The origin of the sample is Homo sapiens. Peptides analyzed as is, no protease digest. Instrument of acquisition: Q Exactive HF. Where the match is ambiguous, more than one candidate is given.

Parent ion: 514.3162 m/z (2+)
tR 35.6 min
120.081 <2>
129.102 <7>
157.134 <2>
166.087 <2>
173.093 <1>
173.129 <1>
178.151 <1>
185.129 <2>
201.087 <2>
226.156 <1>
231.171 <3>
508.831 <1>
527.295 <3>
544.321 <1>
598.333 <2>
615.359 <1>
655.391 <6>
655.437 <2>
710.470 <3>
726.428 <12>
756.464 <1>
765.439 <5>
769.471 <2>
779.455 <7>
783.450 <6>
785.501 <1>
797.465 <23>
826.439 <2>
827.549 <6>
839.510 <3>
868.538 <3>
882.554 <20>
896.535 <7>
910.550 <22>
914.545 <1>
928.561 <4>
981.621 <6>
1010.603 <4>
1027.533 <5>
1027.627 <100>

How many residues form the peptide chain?
Peptide length = 9 residues.

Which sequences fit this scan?
AEQRLKAIV - secure

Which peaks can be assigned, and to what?
a2 (173.093), b2 (201.087), y2 (231.171), internal-EQRL (527.295), b5 (598.333), b6 (726.428), a7 (769.471), b7-H2O (779.455), b7 (797.465), y7 (827.549), a8 (882.554), b8 (910.550), precursor (1027.627)